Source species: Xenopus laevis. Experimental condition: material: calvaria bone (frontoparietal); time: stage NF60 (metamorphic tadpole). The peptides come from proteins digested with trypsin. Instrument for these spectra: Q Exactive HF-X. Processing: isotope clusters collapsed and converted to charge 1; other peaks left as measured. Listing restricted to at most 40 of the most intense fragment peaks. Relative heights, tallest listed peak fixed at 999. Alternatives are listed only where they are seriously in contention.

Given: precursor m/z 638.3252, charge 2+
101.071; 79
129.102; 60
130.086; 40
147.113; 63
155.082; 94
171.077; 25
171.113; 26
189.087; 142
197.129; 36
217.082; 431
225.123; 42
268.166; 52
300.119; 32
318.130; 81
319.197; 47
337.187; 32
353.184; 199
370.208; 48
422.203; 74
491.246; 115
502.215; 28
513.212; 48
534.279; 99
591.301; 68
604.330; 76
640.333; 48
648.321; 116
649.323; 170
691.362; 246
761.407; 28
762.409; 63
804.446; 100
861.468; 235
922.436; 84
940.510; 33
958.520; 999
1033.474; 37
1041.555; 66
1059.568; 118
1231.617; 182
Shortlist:
#1 SETPGLSIGDTAK	almost certain
Mods: none
Formula: C53H90N14O22
Calculated monoisotopic mass: 1274.6354 Da
Error: +0.3 ppm
Neutral mass: 1274.636 Da
Order not fixed by the main ion series: S1-E2, G9-D10, T11-A12
Annotation:
147.113,y1
319.197,y3
491.246,y5
604.330,y6
691.362,y7
804.446,y8
861.468,y9
958.520,y10
1059.568,y11
217.082,b2
318.130,b3
129.102,y1-H2O
130.086,y1-NH3
940.510,y10-H2O
1041.555,y11-H2O
300.119,b3-H2O
189.087,a2
155.082,internal PG
171.113,internal GL
268.166,internal PGL